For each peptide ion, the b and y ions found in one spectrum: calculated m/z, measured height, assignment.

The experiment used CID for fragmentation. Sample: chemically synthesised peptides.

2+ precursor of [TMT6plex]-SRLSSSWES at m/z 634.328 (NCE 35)
[
581.806 = 1.00 b8^2
517.285 = 0.14 b7^2
424.245 = 0.05 b6^2
508.204 = 0.05 y4
1033.563 = 0.04 b7
380.729 = 0.03 b5^2
473.303 = 0.03 b2
595.236 = 0.03 y5
847.484 = 0.03 b6
951.453 = 0.03 y8
317.202 = 0.02 b1
337.213 = 0.02 b4^2
476.230 = 0.02 y8^2
586.387 = 0.02 b3
795.352 = 0.02 y7
421.172 = 0.01 y3
760.451 = 0.01 b5
]

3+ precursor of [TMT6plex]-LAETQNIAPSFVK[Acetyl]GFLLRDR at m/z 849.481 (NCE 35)
[
1186.662 = 1.00 b19^2
1102.595 = 0.73 y19^2
886.483 = 0.62 b6
888.002 = 0.41 y15^2
543.334 = 0.40 b3
1070.604 = 0.38 b8
772.440 = 0.37 b5
738.920 = 0.36 y12^2
999.567 = 0.36 b7
1067.076 = 0.25 y18^2
774.438 = 0.20 y13^2
1002.555 = 0.17 y17^2
414.291 = 0.16 b2
343.254 = 0.14 b1
573.343 = 0.12 y9^2
830.980 = 0.11 y14^2
876.505 = 0.07 y7
336.711 = 0.06 y5^2
1401.758 = 0.06 b11
1476.832 = 0.06 y12
290.146 = 0.05 y2
644.382 = 0.05 b4
438.756 = 0.04 y7^2
1145.679 = 0.03 y9
690.393 = 0.02 y11^2
1254.689 = 0.02 b10
1292.747 = 0.02 y10
1500.826 = 0.02 b12
]

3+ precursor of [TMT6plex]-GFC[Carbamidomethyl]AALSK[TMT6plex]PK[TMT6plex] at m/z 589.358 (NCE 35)
[
647.373 = 1.00 b8^2
473.328 = 0.87 y2
459.313 = 0.25 y4^2
736.365 = 0.21 b5
515.855 = 0.18 y5^2
666.907 = 0.17 y8^2
849.449 = 0.14 b6
551.373 = 0.11 y6^2
665.328 = 0.11 b4
740.442 = 0.11 y9^2
917.618 = 0.11 y4
376.276 = 0.10 y1
287.192 = 0.07 b1
415.797 = 0.07 y3^2
434.260 = 0.07 b2
936.481 = 0.07 b7
594.291 = 0.05 b3
830.586 = 0.05 y3
1030.703 = 0.04 y5
695.899 = 0.03 b9^2
1101.740 = 0.02 y6
1172.777 = 0.02 y7
1293.739 = 0.02 b8
]